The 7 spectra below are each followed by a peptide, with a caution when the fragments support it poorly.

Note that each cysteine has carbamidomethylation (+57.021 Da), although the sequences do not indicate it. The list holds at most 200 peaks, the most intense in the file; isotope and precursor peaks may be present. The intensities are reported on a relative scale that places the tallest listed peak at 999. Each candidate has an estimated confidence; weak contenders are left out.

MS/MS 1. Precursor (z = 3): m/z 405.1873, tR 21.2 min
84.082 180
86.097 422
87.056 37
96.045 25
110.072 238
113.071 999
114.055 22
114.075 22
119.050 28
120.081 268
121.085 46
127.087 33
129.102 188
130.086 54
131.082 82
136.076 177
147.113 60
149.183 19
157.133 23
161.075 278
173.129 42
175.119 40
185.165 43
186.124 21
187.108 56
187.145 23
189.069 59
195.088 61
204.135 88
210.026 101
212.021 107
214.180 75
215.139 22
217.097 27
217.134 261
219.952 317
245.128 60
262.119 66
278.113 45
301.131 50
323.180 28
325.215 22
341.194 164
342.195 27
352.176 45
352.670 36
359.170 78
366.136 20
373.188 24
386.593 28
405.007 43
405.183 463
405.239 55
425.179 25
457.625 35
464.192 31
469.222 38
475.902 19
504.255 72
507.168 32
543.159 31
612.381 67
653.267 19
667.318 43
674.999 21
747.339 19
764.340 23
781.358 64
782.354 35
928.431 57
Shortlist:
1. GMPFNYYHGK: high
Formula: C57H76N14O14S; Explained intensity: 44%; Order taken from the database: G1-M2
Peak labels: 84.082 Imm-K-17, 87.056 Imm-N, 110.072 Imm-H, 120.081 Imm-F, 121.085 Imm-F+i, 129.102 y1-18, 130.086 y1-17, 136.076 Imm-Y, 147.113 y1, 161.075 a2, 186.124 y2-18, 187.108 y2-17, 189.069 b2, 204.135 y2, 323.180 y3-18, 341.194 y3, 342.195 y3+i, 359.170 int(PFN), 405.183 parent^3, 425.179 int(FNY), 464.192 int(YYH), 504.255 y4, 667.318 y5, 764.340 y6-17, 781.358 y6, 928.431 y7

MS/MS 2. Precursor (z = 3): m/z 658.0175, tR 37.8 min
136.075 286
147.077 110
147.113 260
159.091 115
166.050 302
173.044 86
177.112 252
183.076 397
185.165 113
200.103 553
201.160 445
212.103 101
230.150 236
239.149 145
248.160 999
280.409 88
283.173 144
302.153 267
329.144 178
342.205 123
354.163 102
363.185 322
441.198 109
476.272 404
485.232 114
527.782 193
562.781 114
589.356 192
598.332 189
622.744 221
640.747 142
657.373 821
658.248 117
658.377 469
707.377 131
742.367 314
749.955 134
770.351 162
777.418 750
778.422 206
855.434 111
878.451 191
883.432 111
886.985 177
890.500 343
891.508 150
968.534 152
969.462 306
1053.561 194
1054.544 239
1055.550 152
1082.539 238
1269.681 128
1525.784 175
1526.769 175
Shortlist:
1. AQELRPNCLLGMLLDTK: high
Formula: C84H146N24O26S2; Explained intensity: 52%; Order taken from the database: A1-Q2, L4-R5, P6-C8, G11-M12
Peak labels: 147.113 y1, 183.076 b2-17, 200.103 b2, 212.103 int(PN), 230.150 y2-18, 248.160 y2, 302.153 int(LGM), 329.144 b3, 342.205 int(LLD), 363.185 y3, 476.272 y4, 485.232 b8^2, 589.356 y5, 598.332 b5, 777.418 y7, 778.422 y7+i, 878.451 y15-17^2, 890.500 y8, 891.508 y8+i, 969.462 b8, 1054.544 a9, 1055.550 a9+i, 1082.539 b9

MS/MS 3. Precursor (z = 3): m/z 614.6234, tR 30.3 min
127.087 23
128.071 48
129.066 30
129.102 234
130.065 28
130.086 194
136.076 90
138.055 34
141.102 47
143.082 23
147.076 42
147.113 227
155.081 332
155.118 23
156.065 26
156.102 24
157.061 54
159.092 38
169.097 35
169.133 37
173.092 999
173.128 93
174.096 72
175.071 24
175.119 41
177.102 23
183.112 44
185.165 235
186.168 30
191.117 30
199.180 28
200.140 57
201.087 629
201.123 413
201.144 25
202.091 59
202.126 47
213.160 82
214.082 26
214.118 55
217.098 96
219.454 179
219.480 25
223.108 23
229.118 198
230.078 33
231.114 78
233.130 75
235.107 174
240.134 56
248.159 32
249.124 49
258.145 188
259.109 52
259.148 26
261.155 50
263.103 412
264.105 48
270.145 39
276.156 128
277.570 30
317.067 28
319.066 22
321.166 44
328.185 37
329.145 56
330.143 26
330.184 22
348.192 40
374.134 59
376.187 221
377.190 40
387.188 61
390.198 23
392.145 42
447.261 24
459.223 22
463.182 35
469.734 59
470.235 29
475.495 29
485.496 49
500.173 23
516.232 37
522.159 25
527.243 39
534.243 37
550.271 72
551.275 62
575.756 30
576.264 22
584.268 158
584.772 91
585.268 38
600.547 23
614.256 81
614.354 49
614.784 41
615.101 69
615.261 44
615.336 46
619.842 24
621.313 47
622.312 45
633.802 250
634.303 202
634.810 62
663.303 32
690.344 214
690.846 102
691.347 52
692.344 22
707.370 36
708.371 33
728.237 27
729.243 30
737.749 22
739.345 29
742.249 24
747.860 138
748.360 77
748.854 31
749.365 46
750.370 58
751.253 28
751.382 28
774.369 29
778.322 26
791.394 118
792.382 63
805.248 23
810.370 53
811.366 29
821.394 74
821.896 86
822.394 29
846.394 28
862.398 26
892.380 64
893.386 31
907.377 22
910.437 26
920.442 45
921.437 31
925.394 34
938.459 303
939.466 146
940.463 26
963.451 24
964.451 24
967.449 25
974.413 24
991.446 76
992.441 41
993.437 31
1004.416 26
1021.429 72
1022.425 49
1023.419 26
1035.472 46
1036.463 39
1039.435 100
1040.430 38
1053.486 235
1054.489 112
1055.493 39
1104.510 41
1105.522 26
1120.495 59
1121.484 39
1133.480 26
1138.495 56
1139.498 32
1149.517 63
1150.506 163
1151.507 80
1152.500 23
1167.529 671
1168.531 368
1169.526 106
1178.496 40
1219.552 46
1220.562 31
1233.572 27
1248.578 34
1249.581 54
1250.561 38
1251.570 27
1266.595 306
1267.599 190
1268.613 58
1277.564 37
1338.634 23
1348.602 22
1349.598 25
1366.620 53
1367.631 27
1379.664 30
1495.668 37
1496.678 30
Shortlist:
1. AEFDIVNDFTREEEK: high
Formula: C80H120N20O30; Explained intensity: 66%; Order taken from the database: A1-E2
Peak labels: 129.102 y1-18, 130.086 y1-17, 147.113 y1, 173.092 a2, 174.096 a2+i, 185.165 int(IV-28), 186.168 int(IV-28)+i, 201.087 b2, 201.123 int(DI-28), 202.091 b2+i, 202.126 int(DI-28)+i, 213.160 int(IV), 214.118 int(VN), 229.118 int(DI), 230.078 int(ND), 231.114 int(FT-18), 235.107 int(FD-28), 249.124 int(FT), 258.145 y2-18, 259.109 y4-17^2, 259.148 y2-18+i, 263.103 int(FD), 264.105 int(FD)+i, 276.156 y2, 328.185 int(DIV), 329.145 int(VND), 330.143 b3-18, 374.134 int(EFD-18), 376.187 int(FDI), 377.190 int(FDI)+i, 387.188 y3-18, 392.145 int(EFD), 463.182 b4, 469.734 y7^2, 470.235 y7^2+i, 516.232 y4-18, 527.243 y8^2, 534.243 y4, 575.756 y9-17^2, 584.268 y9^2, 584.772 y9^2+i, 633.802 y10^2, 634.303 y10^2+i, 690.344 y5, 691.347 y5+i, 739.345 y12-17^2, 747.860 y12^2, 748.360 y12^2+i, 774.369 y6-17, 791.394 y6, 821.394 y13^2, 821.896 y13^2+i, 822.394 y13^2+2i, 920.442 y7-18, 921.437 parent^2, 938.459 y7, 939.466 y7+i, 940.463 y7+2i, 1035.472 y8-18, 1036.463 y8-17, 1053.486 y8, 1054.489 y8+i, 1055.493 y8+2i, 1149.517 y9-18, 1150.506 y9-17, 1151.507 y9-17+i, 1152.500 y9-17+2i, 1167.529 y9, 1168.531 y9+i, 1169.526 y9+2i, 1248.578 y10-18, 1249.581 y10-17, 1266.595 y10, 1267.599 y10+i, 1268.613 y10+2i

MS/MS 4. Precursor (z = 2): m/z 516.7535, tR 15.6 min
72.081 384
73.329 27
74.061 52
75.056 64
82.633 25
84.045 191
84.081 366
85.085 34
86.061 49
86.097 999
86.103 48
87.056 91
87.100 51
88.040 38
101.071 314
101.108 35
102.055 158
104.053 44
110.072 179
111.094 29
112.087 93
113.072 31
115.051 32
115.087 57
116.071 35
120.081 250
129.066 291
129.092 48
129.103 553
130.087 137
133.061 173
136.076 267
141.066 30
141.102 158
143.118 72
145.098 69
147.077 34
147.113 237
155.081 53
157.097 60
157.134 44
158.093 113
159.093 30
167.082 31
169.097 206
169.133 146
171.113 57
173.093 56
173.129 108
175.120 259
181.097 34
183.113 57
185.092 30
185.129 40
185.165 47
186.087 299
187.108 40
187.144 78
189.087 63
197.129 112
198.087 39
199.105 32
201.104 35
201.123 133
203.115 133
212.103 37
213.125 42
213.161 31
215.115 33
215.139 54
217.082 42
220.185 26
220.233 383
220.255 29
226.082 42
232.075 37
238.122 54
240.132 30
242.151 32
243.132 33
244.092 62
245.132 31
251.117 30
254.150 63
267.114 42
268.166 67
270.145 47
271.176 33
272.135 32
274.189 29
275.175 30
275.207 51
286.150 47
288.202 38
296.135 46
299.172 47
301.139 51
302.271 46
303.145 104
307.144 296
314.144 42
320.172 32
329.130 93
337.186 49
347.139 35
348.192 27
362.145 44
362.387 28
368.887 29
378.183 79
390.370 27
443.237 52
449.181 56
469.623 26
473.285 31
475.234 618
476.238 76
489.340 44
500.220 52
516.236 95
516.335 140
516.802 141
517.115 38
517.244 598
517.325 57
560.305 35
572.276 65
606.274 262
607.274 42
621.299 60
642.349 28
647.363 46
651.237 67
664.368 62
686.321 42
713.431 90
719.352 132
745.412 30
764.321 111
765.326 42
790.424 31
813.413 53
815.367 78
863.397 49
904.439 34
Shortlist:
1. GAGQIMPACK: high
Formula: C42H73N13O13S2; Explained intensity: 39%; Order taken from the database: G1-A2
Peak labels: 84.045 Imm-Q-17, 84.081 Imm-K-17, 85.085 Imm-K-17+i, 86.097 Imm-L/I, 87.100 Imm-L/I+i, 101.071 a2, 101.108 Imm-K, 104.053 Imm-M, 129.066 b2, 129.103 y1-18, 130.087 y1-17, 147.113 y1, 158.093 a3, 186.087 b3, 286.150 a4, 296.135 b4-18, 299.172 int(GQI), 307.144 y2, 314.144 b4, 329.130 int(PAC), 378.183 y3, 475.234 y4, 476.238 y4+i, 606.274 y5, 607.274 y5+i, 719.352 y6, 904.439 y8

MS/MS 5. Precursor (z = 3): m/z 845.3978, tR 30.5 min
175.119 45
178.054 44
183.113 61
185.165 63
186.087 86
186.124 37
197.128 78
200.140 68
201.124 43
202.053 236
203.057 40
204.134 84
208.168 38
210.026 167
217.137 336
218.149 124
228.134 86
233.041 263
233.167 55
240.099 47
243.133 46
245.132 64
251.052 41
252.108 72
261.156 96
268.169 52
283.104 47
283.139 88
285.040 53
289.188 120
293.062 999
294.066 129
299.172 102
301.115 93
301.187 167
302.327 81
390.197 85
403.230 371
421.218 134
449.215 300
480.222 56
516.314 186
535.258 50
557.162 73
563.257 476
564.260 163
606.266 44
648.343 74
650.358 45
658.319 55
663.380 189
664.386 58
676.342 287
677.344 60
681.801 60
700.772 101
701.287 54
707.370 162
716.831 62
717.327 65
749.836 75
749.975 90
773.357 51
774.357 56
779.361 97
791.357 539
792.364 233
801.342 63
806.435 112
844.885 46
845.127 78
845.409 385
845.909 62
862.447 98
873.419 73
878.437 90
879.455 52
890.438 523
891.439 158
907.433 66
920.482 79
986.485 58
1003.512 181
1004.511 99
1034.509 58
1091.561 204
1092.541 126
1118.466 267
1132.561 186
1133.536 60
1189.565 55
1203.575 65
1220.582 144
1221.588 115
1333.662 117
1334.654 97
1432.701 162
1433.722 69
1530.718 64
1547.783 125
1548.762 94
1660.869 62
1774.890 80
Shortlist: no reliable match

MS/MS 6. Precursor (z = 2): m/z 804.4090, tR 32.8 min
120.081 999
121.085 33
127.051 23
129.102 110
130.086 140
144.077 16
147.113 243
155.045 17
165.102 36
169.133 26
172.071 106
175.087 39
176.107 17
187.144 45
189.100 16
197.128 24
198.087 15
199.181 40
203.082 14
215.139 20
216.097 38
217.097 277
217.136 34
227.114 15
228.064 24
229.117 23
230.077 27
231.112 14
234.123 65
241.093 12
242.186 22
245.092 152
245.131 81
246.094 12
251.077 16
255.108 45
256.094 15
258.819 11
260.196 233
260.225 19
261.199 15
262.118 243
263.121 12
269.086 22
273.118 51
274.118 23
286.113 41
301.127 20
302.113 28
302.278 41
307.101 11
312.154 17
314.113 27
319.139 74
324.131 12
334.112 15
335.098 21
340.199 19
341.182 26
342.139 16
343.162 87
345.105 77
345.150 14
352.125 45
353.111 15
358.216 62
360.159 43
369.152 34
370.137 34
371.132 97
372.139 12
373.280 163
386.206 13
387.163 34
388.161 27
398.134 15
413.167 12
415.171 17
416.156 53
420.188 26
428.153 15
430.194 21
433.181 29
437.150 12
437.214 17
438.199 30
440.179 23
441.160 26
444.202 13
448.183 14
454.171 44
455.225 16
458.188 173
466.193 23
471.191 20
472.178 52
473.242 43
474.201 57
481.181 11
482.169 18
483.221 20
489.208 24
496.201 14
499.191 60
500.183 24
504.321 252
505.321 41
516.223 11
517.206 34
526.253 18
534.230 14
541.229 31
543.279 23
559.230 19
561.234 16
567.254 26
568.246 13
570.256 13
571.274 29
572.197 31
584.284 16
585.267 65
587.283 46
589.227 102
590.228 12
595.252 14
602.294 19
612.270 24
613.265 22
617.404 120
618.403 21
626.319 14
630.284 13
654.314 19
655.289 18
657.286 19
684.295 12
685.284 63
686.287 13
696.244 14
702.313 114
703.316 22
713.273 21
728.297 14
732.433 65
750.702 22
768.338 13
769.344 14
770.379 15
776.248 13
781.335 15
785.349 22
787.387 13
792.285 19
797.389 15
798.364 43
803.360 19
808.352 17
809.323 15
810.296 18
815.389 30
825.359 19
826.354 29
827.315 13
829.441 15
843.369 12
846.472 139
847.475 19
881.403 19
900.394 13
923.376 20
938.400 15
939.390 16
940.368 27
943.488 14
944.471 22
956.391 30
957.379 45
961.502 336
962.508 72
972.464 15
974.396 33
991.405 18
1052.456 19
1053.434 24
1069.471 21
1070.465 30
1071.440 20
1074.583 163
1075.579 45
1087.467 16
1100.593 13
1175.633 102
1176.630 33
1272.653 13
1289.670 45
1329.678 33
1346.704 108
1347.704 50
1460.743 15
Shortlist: no peptide assigned

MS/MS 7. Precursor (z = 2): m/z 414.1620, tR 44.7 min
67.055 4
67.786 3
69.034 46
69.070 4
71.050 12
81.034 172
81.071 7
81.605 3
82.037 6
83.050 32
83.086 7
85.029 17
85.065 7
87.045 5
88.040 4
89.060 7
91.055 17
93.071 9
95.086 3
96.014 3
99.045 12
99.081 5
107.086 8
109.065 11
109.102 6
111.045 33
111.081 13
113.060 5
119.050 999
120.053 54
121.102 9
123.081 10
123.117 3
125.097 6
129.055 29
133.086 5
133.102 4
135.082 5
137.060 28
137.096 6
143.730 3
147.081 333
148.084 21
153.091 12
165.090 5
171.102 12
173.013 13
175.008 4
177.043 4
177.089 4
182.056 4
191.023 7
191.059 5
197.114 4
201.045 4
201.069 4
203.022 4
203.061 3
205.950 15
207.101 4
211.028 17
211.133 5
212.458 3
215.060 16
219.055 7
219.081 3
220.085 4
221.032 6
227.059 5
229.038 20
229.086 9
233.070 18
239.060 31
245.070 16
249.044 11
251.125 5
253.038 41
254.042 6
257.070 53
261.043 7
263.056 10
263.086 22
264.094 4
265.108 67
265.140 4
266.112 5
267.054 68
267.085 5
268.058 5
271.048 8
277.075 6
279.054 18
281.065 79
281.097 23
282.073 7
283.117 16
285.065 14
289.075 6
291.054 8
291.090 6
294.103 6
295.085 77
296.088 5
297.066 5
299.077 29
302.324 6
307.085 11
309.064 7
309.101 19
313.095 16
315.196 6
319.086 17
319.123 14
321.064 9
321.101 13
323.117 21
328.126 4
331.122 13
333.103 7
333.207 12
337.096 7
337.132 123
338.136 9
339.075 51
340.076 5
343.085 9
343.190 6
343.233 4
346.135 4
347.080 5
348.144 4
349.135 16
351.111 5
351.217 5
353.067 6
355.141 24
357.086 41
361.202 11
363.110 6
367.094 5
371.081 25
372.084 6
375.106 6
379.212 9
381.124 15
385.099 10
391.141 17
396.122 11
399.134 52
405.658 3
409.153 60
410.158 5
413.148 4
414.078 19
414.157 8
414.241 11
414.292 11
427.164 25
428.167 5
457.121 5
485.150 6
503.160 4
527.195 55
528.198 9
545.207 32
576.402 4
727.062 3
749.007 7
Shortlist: no reliable match

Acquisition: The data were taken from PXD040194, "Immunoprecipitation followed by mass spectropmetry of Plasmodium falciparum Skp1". Sample origin: Plasmodium falciparum 3D7. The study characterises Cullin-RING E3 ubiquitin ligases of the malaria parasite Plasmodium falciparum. Proteins were subjected to digestion with trypsin. Peptides were fragmented with HCD and the spectra were recorded on Q Exactive HF.